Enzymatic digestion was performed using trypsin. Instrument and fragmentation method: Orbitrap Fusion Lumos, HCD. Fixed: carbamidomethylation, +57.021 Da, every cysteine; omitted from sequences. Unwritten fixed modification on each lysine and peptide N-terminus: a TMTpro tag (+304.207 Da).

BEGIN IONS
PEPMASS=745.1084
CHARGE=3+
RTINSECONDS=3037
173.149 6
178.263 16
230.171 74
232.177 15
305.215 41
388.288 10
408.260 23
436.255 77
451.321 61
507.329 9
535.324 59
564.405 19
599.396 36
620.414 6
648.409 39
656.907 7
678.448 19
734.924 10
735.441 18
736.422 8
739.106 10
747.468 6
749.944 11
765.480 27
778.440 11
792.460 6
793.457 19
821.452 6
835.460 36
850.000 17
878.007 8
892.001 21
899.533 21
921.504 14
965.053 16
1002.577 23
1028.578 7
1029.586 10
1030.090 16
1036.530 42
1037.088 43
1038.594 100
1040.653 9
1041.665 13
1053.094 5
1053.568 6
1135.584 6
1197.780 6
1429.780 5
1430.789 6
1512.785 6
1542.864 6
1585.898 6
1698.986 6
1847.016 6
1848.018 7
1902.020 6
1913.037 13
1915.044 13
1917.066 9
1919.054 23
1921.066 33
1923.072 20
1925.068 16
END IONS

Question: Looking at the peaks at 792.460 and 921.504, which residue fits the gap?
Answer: A residue mass of 129.043, that of glutamate (E), matches the observed gap of 129.044.

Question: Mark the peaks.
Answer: 451.321 y(1), 564.405 y(2), 678.448 y(3), 765.480 y(4), 1197.780 y(5), 599.396 y(5)²⁺, 656.907 y(6)²⁺, 749.944 y(8)²⁺, 1585.898 y(9), 793.457 y(9)²⁺, 1698.986 y(10), 850.000 y(10)²⁺, 899.533 y(11)²⁺, 436.255 b(1), 535.324 b(2), 648.409 b(3), 735.441 b(4), 792.460 b(5), 921.504 b(6), 1036.530 b(7), 734.924 b(8)²⁺, 778.440 b(9)²⁺, 835.460 b(10)²⁺, 892.001 b(11)²⁺, 747.468 y(4)-H2O, 408.260 a(1), 507.329 a(2), 620.414 a(3), 739.106 precursor-H2O³⁺, 305.215 cleaved tag

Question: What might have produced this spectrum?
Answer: MVLSGEDKSNIK, 99%